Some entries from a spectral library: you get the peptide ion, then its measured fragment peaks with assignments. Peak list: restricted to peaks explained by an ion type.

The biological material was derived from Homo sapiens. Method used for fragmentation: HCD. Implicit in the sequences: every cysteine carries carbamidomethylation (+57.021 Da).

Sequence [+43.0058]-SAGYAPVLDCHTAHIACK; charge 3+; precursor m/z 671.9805
(129.102 19) y1-H2O+
(136.076 57) immonium Y
(147.113 14) y1+
(169.097 13) internal-AP
(169.133 40) internal-PV-CO
(184.072 57) b2-H2O+
(193.097 22) internal-GY-CO
(197.128 35) internal-PV
(202.082 18) b2+
(221.092 14) internal-GY
(259.103 100) b3+
(292.129 23) internal-AGY
(307.143 44) y2+
(378.180 40) y3+
(394.172 12) a4+
(422.166 18) b4+
(425.239 18) internal-PVLD
(491.264 16) y4+
(549.252 13) y9++
(628.325 14) y5+
(663.307 38) y11++
(699.361 15) y6+
(712.842 17) y12++
(752.360 11) y13-H2O++
(761.368 55) y13++
(796.886 15) y14++
(800.410 17) y7+
(937.463 13) y8+
(1097.497 12) y9+
(1212.520 21) y10+
(1325.607 22) y11+
Assignment confidence: 0.99

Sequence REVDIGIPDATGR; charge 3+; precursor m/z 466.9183
(158.093 2) y1-NH3+
(175.119 4) y1+
(185.093 7) internal-PD-CO
(213.087 9) internal-PD
(215.115 2) y2-NH3+
(232.141 2) y2+
(284.125 3) internal-PDA
(299.651 3) y6-H2O++
(308.657 56) y6++
(316.162 2) y3-NH3+
(333.189 4) y3+
(404.226 41) y4+
(482.233 2) b4-H2O+
(483.222 3) b4-NH3+
(500.248 28) b4+
(519.254 39) y5+
(598.299 1) y6-H2O+
(599.279 2) y6-NH3+
(613.333 4) b5+
(616.307 84) y6+
(642.358 6) a6+
(653.325 2) b6-NH3+
(670.354 100) b6+
(755.443 40) a7+
(783.437 27) b7+
Assignment confidence: 0.99

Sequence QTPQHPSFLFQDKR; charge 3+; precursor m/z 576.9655
(110.072 66) immonium H
(120.081 72) immonium F
(157.097 14) internal-PS-CO
(175.119 50) y1+
(185.092 42) internal-PS
(202.119 19) a2+
(212.103 22) b2-H2O+
(226.119 21) internal-PQ
(244.093 24) internal-QD
(303.214 100) y2+
(347.188 14) y5++
(363.178 29) internal-PQH
(391.162 15) internal-FQD
(546.302 24) y4+
(569.306 38) y9++
(570.962 14) prec-H2O+++
(574.273 16) b5-H2O+
(637.836 21) y10++
(693.368 56) y5+
(750.391 27) y12++
(806.454 17) y6+
(1040.555 17) y8+
(1137.606 48) y9+
Assignment confidence: 0.99

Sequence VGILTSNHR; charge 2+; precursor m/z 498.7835
(110.071 4) immonium H
(129.102 13) a2+
(143.118 15) internal-GI-CO
(157.097 11) b2+
(171.113 5) internal-GI
(175.119 20) y1+
(199.180 7) internal-IL-CO
(215.139 4) internal-LT
(227.175 3) internal-IL
(270.181 21) b3+
(284.197 4) internal-GIL
(307.654 6) y5++
(312.178 7) y2+
(355.191 4) y6-H2O++
(364.196 10) y6++
(409.194 4) y3-NH3+
(426.220 6) y3+
(449.249 4) y8++
(496.226 4) y4-NH3+
(513.253 34) y4+
(596.290 6) y5-H2O+
(597.273 9) y5-NH3+
(614.300 100) y5+
(709.375 9) y6-H2O+
(710.358 8) y6-NH3+
(727.385 88) y6+
(840.468 8) y7+
(897.489 27) y8+
Assignment confidence: 0.99